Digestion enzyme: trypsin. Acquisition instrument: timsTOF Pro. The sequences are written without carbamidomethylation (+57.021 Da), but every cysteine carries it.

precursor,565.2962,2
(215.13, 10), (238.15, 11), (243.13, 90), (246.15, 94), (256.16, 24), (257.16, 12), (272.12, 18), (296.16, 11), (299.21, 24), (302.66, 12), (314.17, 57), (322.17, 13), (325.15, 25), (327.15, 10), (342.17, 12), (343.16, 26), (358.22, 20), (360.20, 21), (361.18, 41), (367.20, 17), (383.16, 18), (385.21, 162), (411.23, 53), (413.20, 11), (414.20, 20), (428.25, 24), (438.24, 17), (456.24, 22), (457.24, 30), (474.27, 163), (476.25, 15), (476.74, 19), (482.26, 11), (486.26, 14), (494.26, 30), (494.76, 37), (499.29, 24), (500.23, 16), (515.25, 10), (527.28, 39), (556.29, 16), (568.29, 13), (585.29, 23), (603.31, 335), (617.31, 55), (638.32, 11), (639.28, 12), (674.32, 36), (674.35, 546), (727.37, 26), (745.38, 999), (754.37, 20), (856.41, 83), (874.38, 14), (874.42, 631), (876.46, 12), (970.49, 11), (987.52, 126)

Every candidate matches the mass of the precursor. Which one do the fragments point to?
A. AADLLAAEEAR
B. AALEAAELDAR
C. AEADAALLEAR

Option B, AALEAAELDAR. How many b and y ions match? 3 for A, 13 for B and 2 for C.

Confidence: 99%
Peak labels: 246.15 [y2 +AR], 361.18 [y3 +D], 474.27 [y4 +L], 603.31 [y5 +E], 674.35 [y6 +A], 745.38 [y7 +A], 874.42 [y8 +E], 987.52 [y9 +L], 494.26 [y9^2], 256.16 [b3 +AAL], 385.21 [b4 +E], 456.24 [b5 +A], 527.28 [b6 +A], 457.24 [y4-NH3], 727.37 [y7-H2O], 856.41 [y8-H2O], 970.49 [y9-NH3], 238.15 [b3-H2O], 367.20 [b4-H2O], 438.24 [b5-H2O], 638.32 [b7-H2O], 428.25 [a5], 499.29 [a6], 556.29 [p-H2O^2], 243.13 [internal-LE], 296.16 [internal-ALE-H2O], 314.17 [internal-ALE], 494.76 [y9^2+i]